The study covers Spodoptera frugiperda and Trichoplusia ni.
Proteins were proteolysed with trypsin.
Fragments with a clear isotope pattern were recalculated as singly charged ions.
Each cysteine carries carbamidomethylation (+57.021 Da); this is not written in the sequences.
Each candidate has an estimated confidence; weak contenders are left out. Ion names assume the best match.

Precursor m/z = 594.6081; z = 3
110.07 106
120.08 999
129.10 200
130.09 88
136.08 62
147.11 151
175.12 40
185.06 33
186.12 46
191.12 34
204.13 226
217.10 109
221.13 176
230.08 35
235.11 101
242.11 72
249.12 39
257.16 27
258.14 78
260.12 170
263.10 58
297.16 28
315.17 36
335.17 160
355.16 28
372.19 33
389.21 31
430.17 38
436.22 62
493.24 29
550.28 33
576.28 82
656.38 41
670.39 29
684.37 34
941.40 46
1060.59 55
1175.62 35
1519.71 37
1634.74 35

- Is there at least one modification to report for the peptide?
  No modification to report.

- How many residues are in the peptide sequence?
  Residue count: 15.

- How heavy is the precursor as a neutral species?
  By the relation M = (m/z − 1.00728) × 3, M is 1780.802 Da.

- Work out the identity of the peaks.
  147.11 -> y1+; 389.21 -> y3+; 670.39 -> y6+; 1060.59 -> y9+; 1175.62 -> y10+; 1519.71 -> y13+; 1634.74 -> y14+; 263.10 -> b2+; 129.10 -> y1-H2O+; 130.09 -> y1-NH3+; 257.16 -> y2-H2O+; 258.14 -> y2-NH3+; 372.19 -> y3-NH3+; 235.11 -> a2+; 230.08 -> DN internal; 120.08 -> imm. F

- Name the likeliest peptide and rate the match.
  1. FDDNDDFSRPALNQK - 0.99

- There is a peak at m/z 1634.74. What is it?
  The signal at m/z 1634.74 corresponds to y14+, namely the last 14 residues (DDNDDFSRPALNQK), charge 1+.